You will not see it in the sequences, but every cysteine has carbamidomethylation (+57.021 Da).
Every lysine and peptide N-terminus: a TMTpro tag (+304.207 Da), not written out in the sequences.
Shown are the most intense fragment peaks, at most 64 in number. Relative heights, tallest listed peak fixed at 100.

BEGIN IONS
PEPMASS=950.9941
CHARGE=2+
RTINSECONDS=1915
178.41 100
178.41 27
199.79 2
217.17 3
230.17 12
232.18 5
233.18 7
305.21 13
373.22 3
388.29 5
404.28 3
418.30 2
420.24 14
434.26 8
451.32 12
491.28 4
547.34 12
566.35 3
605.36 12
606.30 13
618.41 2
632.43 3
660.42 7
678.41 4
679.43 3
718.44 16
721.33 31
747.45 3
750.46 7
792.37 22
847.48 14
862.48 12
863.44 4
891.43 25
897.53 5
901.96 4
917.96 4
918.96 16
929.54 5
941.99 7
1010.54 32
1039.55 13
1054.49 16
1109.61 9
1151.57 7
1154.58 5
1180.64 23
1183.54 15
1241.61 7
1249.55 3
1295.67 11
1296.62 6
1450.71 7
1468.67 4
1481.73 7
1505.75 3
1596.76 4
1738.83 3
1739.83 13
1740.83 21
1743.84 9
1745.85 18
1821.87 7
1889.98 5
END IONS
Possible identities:
1. DADDAVYELN(-17.03)GK 0.75
2. anything else 0.25
Neutral mass: 1899.974 Da
Annotation:
451.32: y1
605.36: y3
718.44: y4
847.48: y5
1010.54: y6
1109.61: y7
1180.64: y8
1295.67: y9
1481.73: y11
420.24: b1
491.28: b2
606.30: b3
721.33: b4
792.37: b5
891.43: b6
1054.49: b7
1183.54: b8
1296.62: b9
863.44: a6
305.21: intact tag

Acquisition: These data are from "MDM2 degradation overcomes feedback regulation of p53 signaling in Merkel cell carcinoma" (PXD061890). Sample: Homo sapiens. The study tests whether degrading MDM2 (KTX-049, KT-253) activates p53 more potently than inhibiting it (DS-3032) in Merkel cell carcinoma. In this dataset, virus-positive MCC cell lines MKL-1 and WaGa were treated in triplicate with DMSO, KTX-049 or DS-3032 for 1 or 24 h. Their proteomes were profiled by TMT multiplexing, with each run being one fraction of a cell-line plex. The digest was prepared with trypsin. Which instrument and fragmentation? Orbitrap Fusion Lumos and HCD.